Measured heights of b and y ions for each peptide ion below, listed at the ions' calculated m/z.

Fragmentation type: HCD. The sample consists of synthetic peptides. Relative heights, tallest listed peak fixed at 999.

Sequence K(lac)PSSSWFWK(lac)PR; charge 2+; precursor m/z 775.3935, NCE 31
[
175.119=299 [y1]
272.172=806 [y2]
280.140=11 [b5 2+]
298.176=691 [b2]
385.208=498 [b3]
472.240=213 [b4]
472.288=534 [y3]
539.753=19 [b8 2+]
559.272=158 [b5]
583.293=32 [y8 2+]
626.809=90 [y9 2+]
658.367=584 [y4]
675.336=516 [y10 2+]
745.352=151 [b6]
805.436=616 [y5]
892.420=25 [b7]
991.515=322 [y6]
1078.499=152 [b8]
1078.547=323 [y7]
1165.579=519 [y8]
1252.611=999 [y9]
1349.664=546 [y10]
1375.668=48 [b10]
]

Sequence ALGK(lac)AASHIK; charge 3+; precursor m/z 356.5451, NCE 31
[
147.113=304 [y1]
185.128=270 [b2]
199.132=24 [y3 2+]
221.637=13 [b4 2+]
242.150=30 [b3]
242.648=5 [y4 2+]
260.197=94 [y2]
278.166=32 [y5 2+]
313.685=33 [y6 2+]
336.190=29 [b7 2+]
397.256=65 [y3]
413.743=212 [y7 2+]
442.253=585 [y8 2+]
484.288=145 [y4]
498.795=179 [y9 2+]
513.303=8 [b5]
555.325=338 [y5]
626.362=999 [y6]
826.478=29 [y7]
883.500=56 [y8]
]

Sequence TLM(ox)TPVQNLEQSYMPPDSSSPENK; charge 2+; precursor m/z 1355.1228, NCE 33
[
215.139=22 [b2]
261.156=97 [y2]
362.174=41 [b3]
463.222=49 [b4]
487.251=243 [y4]
560.275=29 [b5]
574.283=72 [y5]
661.315=55 [y6]
748.347=164 [y7]
863.374=40 [y8]
960.427=134 [y9]
1057.480=999 [y10]
1188.520=105 [y11]
1351.583=49 [y12]
1438.615=58 [y13]
1695.717=38 [y15]
]

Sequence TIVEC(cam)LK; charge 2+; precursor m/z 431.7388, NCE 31
[
147.113=414 [y1]
215.139=18 [b2]
260.197=175 [y2]
314.207=250 [b3]
420.228=257 [y3]
443.250=121 [b4]
549.270=999 [y4]
603.281=103 [b5]
716.365=26 [b6]
761.423=2 [y6]
]

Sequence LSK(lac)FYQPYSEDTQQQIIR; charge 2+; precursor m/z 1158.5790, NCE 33
[
175.119=109 [y1]
201.123=27 [b2]
288.203=55 [y2]
401.239=149 [b3]
401.287=47 [y3]
529.346=44 [y4]
548.308=50 [b4]
657.404=35 [y5]
711.371=24 [b5]
785.463=42 [y6]
886.510=170 [y7]
1001.537=72 [y8]
1130.580=60 [y9]
1217.612=128 [y10]
1380.675=62 [y11]
1477.728=999 [y12]
1605.787=117 [y13]
1768.850=84 [y14]
1915.918=21 [y15]
]

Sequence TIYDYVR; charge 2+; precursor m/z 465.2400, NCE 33
[
175.119=999 [y1]
215.139=293 [b2]
274.187=62 [y2]
437.251=316 [y3]
552.278=105 [y4]
715.341=625 [y5]
]

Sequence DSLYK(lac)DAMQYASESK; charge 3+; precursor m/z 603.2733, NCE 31
[
147.113=999 [y1]
203.066=51 [b2]
234.145=318 [y2]
316.150=296 [b3]
340.169=22 [b5 2+]
342.664=5 [y6 2+]
363.187=90 [y3]
397.682=102 [b6 2+]
450.219=363 [y4]
472.213=134 [y8 2+]
479.214=219 [b4]
521.257=423 [y5]
644.282=10 [b10 2+]
665.303=34 [y11 2+]
679.330=106 [b5]
684.320=701 [y6]
794.357=294 [b6]
803.377=14 [y13 2+]
812.378=329 [y7]
865.394=237 [b7]
943.419=109 [y8]
1014.456=11 [y9]
1124.493=14 [b9]
1129.483=110 [y10]
]

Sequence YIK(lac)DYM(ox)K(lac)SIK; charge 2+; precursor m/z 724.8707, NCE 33
[
147.113=179 [y1]
260.197=82 [y2]
277.155=185 [b2]
347.229=199 [y3]
477.271=198 [b3]
547.345=217 [y4]
586.797=273 [y8 2+]
592.298=49 [b4]
643.339=52 [y9 2+]
694.380=140 [y5]
755.361=18 [b5]
857.444=349 [y6]
902.396=17 [b6]
972.471=786 [y7]
1172.587=999 [y8]
1189.545=13 [b8]
1285.671=39 [y9]
]

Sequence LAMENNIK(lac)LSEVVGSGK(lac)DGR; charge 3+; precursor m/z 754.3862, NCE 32
[
175.119=123 [y1]
185.128=50 [b2]
232.140=192 [y2]
274.145=9 [y4 2+]
346.172=58 [y6 2+]
347.167=101 [y3]
374.683=8 [y7 2+]
424.217=26 [y8 2+]
445.212=5 [b4]
493.752=59 [b8 2+]
538.273=9 [y10 2+]
547.283=55 [y4]
550.294=54 [b9 2+]
559.254=58 [b5]
593.810=25 [b10 2+]
604.305=181 [y5]
638.331=16 [y12 2+]
691.337=272 [y6]
748.358=999 [y7]
757.400=72 [b13 2+]
785.911=18 [b14 2+]
786.381=70 [b7]
829.427=25 [b15 2+]
847.427=566 [y8]
946.495=87 [y9]
957.996=15 [b17 2+]
986.498=149 [b8]
1074.534=3 [y19 2+]
1075.538=73 [y10]
1099.582=83 [b9]
1162.570=51 [y11]
1186.614=6 [b10]
1275.654=45 [y12]
1315.656=99 [b11]
1414.725=22 [b12]
1475.770=12 [y13]
]

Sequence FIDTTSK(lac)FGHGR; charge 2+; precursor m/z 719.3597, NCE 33
[
175.119=156 [y1]
232.140=134 [y2]
261.160=149 [b2]
369.199=67 [y3]
376.187=151 [b3]
426.221=212 [y4]
477.234=30 [b4]
481.246=34 [y8 2+]
531.770=66 [y9 2+]
573.289=287 [y5]
589.283=109 [y10 2+]
645.826=54 [y11 2+]
773.405=164 [y6]
860.437=443 [y7]
961.485=405 [y8]
1062.533=325 [y9]
1177.560=999 [y10]
1290.644=41 [y11]
]

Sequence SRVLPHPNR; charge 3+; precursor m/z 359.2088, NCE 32
[
175.119=688 [y1]
193.611=254 [y3 2+]
228.650=40 [b4 2+]
244.140=35 [b2]
277.176=70 [b5 2+]
289.162=81 [y2]
310.667=63 [y5 2+]
343.209=105 [b3]
345.706=130 [b6 2+]
367.209=2 [y6 2+]
386.215=999 [y3]
456.293=617 [b4]
523.274=100 [y4]
553.346=157 [b5]
620.326=58 [y5]
690.405=49 [b6]
832.479=4 [y7]
]

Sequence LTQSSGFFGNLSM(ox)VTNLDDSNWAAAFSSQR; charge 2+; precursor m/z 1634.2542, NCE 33
[
175.119=456 [y1]
477.242=573 [y4]
624.310=662 [y5]
695.347=999 [y6]
766.384=745 [y7]
1224.576=392 [y11]
1454.630=439 [y13]
]